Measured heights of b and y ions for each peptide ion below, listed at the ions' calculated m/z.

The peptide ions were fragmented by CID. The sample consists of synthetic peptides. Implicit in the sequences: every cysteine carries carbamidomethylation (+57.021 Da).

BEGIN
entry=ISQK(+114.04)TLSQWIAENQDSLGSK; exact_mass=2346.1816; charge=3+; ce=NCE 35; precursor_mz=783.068
ProductMz int       assignment
234.145   20        y2
291.166   160       y3
329.182   30        b3
367.688   10        y7 2+
404.250   90        y4
424.709   30        y8 2+
436.745   20        b7 2+
489.230   40        y9 2+
491.282   160       y5
500.775   40        b8 2+
524.749   130       y10 2+
571.320   150       b4
581.291   130       y11 2+
593.814   320       b9 2+
606.309   300       y6
650.356   509       b10 2+
672.367   230       b5
674.331   320       y12 2+
685.875   150       b11 2+
734.368   260       y7
738.360   120       y13 2+
750.396   170       b12 2+
785.452   20        b6
807.418   110       b13 2+
838.418   60        y15 2+
848.411   430       y8
871.447   280       b14 2+
872.484   190       b7
888.942   110       y16 2+
928.961   60        b15 2+
972.477   100       b16 2+
977.453   430       y9
1000.542  170       b8
1010.011  70        y17 2+
1029.019  250       b17 2+
1048.491  999       y10
1057.529  160       b18 2+
1074.040  70        y18 2+
1101.045  210       b19 2+
1117.556  50        y19 2+
1161.575  160       y11
1186.621  130       b9
1299.706  90        b10
1347.654  30        y12
1370.743  30        b11
1499.785  10        b12
END

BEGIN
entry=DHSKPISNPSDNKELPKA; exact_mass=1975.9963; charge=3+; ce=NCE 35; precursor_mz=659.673
ProductMz int       assignment
218.150   50        y2
253.093   170       b2
315.203   230       y3
340.125   70        b3
343.216   30        y6 2+
383.198   30        b7 2+
400.237   60        y7 2+
428.287   90        y4
440.220   40        b8 2+
457.751   50        y8 2+
468.220   40        b4
488.746   30        b9 2+
501.267   90        y9 2+
532.262   50        b10 2+
549.793   430       y10 2+
557.329   160       y5
565.273   110       b5
589.775   50        b11 2+
606.815   669       y11 2+
646.797   70        b12 2+
650.331   999       y12 2+
678.357   30        b6
685.424   30        y6
706.873   40        y13 2+
710.844   70        b13 2+
755.399   490       y14 2+
765.389   80        b7
775.366   150       b14 2+
799.467   110       y7
819.446   270       y15 2+
831.908   490       b15 2+
862.963   569       y16 2+
879.432   170       b8
880.434   170       b16 2+
914.494   100       y8
931.492   20        y17 2+
944.482   40        b17 2+
976.485   20        b9
1001.526  70        y9
1063.517  10        b10
1098.579  80        y10
1178.544  40        b11
1299.654  10        y12
END

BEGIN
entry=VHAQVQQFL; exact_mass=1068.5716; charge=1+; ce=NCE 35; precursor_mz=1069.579
ProductMz int       assignment
308.172   20        b3
407.229   10        y3
436.230   110       b4
535.299   260       b5
634.356   10        y5
663.357   220       b6
762.414   30        y6
791.416   440       b7
833.452   80        y7
938.484   999       b8
970.510   40        y8
END

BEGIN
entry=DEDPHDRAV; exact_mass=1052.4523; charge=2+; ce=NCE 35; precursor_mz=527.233
ProductMz int       assignment
245.077   80        b2
297.611   120       b5 2+
299.159   120       y5 2+
345.224   50        y3
347.685   999       y6 2+
355.125   10        b6 2+
360.104   120       b3
405.199   200       y7 2+
433.175   150       b7 2+
460.251   240       y4
468.694   270       b8 2+
469.720   130       y8 2+
594.215   80        b5
597.310   70        y5
694.363   300       y6
709.242   30        b6
809.390   100       y7
END

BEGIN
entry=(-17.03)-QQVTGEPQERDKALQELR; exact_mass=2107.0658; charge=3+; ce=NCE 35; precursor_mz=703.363
ProductMz int       assignment
240.098   50        b2
288.203   60        y2
339.166   60        b3
417.246   10        y3
429.264   60        y7 2+
440.214   130       b4
497.235   30        b5
545.304   50        y4
564.828   90        y9 2+
626.278   40        b6
629.349   40        y10 2+
658.388   80        y5
693.378   20        y11 2+
725.850   30        b13 2+
729.425   120       y6
741.905   999       y12 2+
782.392   20        b14 2+
806.426   80        y13 2+
834.937   619       y14 2+
857.520   30        y7
885.461   490       y15 2+
910.942   20        b16 2+
934.995   120       y16 2+
967.484   10        b17 2+
1251.560  20        b11
END

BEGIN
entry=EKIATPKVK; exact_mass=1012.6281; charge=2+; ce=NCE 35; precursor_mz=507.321
ProductMz int       assignment
147.113   20        y1
221.637   190       b4 2+
236.168   20        y4 2+
246.181   60        y2
258.145   150       b2
272.160   30        b5 2+
286.692   10        y5 2+
320.687   20        b6 2+
371.229   290       b3
374.276   30        y3
384.734   20        b7 2+
434.269   80        b8 2+
442.266   300       b4
471.329   320       y4
543.314   70        b5
572.377   190       y5
643.414   619       y6
756.498   999       y7
768.461   30        b7
867.530   70        b8
END

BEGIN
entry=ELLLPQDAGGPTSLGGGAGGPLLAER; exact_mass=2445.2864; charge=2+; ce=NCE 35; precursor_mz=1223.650
ProductMz int       assignment
375.199   10        y3
488.283   20        y4
698.420   30        y6
755.441   40        y7
809.440   10        b7
812.462   100       y8
880.477   20        b8
883.500   30        y9
937.499   20        b9
940.521   40        y10
989.503   999       y22 2+
994.520   20        b10
997.543   40        y11
1046.045  260       y23 2+
1054.564  180       y12
1102.587  40        y24 2+
1167.648  60        y13
1192.621  30        b12
1254.680  60        y14
1279.653  20        b13
1392.737  40        b14
1449.758  10        b15
1452.781  70        y16
1509.802  60        y17
1566.823  110       y18
1634.838  30        b18
1637.861  70        y19
1691.860  10        b19
1752.887  30        y20
1977.999  100       y22
END